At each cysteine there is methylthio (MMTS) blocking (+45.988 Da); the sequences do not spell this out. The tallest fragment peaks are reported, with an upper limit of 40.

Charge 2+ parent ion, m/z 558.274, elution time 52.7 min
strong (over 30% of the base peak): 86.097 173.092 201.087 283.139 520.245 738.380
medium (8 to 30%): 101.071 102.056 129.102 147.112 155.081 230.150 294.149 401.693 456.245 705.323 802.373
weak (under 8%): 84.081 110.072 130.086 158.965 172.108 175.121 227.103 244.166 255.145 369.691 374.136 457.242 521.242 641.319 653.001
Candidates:
  AELPGQPEM(+15.99)K, probability 99%
Modified residues: oxidation on M9 | Elemental formula: C47H78N12O17S | Matched intensity: 91% | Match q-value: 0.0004 | From protein: Ras-responsive element-binding protein 1 (RREB1, Q92766) | Protein positions: 584-593 | Species: Homo sapiens | Precursor neutral mass: 1114.533 Da | Residues whose order the peaks leave open: A1-E2, G5-Q6, P7-E8
Fragment matches: y1 147.112 | y2 294.149 | y4 520.245 | y6 705.323 | y7 802.373 | y7(2+) 401.693 | b2 201.087 | y1-H2O 129.102 | y1-NH3 130.086 | y2-CH4SO 230.150 | y4-CH4SO 456.245 | y7-CH4SO 738.380 | y7-CH4SO(2+) 369.691 | a2 173.092 | int. PG 155.081 | int. PE 227.103 | int. PGQ 283.139 | int. PEM(+15.99) 374.136 | immonium K-NH3 84.081 | immonium L/I 86.097 | immonium Q 101.071 | immonium E 102.056

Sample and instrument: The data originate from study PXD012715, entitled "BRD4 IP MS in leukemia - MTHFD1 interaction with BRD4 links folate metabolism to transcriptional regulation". Sample organism: Homo sapiens. Experimental condition: strain: MV4-11; material: nuclear extract of leukemia cells; treatment: anti-BRD4 pull-down; extract: BRD4 immunopurification, on-bead digest. The digest was prepared with trypsin. The measurements used Q Exactive as the mass spectrometer and HCD for fragmentation.